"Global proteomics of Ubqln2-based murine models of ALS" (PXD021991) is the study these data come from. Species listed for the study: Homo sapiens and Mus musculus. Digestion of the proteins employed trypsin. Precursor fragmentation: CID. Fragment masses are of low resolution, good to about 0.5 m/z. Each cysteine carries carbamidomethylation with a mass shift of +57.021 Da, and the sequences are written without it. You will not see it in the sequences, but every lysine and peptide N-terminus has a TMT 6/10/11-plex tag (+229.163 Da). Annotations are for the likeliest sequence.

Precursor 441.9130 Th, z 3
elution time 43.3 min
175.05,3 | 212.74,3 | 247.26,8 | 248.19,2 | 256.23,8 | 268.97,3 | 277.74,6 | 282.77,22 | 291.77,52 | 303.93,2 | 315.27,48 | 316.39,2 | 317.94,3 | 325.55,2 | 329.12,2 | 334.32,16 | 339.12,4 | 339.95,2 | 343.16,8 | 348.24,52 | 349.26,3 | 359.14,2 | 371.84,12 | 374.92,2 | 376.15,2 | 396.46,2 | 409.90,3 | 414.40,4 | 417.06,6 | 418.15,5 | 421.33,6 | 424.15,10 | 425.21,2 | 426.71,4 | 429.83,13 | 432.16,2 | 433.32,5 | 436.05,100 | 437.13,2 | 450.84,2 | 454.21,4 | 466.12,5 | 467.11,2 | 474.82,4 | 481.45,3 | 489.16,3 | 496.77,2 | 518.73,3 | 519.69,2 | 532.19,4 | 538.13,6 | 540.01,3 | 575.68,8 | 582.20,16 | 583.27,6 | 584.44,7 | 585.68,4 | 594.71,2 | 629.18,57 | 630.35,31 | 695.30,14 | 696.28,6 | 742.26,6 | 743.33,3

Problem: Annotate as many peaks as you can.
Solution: y_1 175.05, y_3 417.06, y_4 532.19, y_5 629.18, y_5²⁺ 315.27, y_6 742.26, y_6²⁺ 371.84, b_2 424.15, b_4 582.20, b_4²⁺ 291.77, b_5 695.30, b_5²⁺ 348.24, b_4-H2O²⁺ 282.77, parent-H2O³⁺ 436.05, b_2+i 425.21, b_4+i 583.27, y_5+i 630.35, b_5+i 696.28, y_6+i 743.33

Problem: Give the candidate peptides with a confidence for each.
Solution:
1. GHSALPDLER (99%)

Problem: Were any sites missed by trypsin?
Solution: It has none.

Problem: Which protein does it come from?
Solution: Transmembrane protein 132E (Tmem132e, Q6IEE6, Mus musculus), residues 419 to 428.

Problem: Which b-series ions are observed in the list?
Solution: b2, b4 and b5.

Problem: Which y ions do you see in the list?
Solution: y1, y3, y4, y5 and y6.